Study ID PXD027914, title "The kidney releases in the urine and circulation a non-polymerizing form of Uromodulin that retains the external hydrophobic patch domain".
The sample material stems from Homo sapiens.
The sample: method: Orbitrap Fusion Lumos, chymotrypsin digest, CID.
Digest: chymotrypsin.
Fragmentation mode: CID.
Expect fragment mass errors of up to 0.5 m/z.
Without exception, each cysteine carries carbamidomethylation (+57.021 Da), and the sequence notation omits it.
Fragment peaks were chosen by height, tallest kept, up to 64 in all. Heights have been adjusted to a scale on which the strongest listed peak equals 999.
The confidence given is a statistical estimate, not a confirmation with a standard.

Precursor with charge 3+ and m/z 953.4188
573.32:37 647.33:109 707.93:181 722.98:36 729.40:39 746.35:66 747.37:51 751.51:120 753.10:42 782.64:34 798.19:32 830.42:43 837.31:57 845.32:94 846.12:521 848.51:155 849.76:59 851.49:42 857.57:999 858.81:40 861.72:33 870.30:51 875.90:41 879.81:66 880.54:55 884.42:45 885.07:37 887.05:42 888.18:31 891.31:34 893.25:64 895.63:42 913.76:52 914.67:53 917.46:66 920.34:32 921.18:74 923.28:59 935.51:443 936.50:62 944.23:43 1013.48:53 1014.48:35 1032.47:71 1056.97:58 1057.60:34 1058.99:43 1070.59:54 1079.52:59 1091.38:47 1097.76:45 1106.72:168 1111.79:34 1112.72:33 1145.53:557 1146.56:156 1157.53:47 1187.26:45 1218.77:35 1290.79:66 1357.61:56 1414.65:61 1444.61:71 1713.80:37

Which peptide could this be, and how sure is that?
SNQRPCSSDIPDSPCSGGPIVSHSGPY, 99%

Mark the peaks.
y17²⁺ at 857.57, b10 at 1145.53, y14²⁺ at 707.93, b21²⁺ at 1106.72, b10 isotope at 1146.56, y17-H2O²⁺ at 848.51, y15²⁺ at 751.51, y6 at 647.33, b9 at 1032.47, b13 at 1444.61, b8 at 917.46, b25²⁺ at 1290.79, y7 at 746.35, y14 at 1414.65, b20²⁺ at 1056.97, b12 at 1357.61, y11 at 1070.59, y10 at 1013.48, y12 at 1157.53, y23²⁺ at 1187.26, b7 at 830.42, b15²⁺ at 851.49, b10²⁺ at 573.32, y17 at 1713.80, b13²⁺ at 722.98, b23²⁺ at 1218.77

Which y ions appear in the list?
y6, y7, y10, y11, y12, y14, y15, y17 and y23.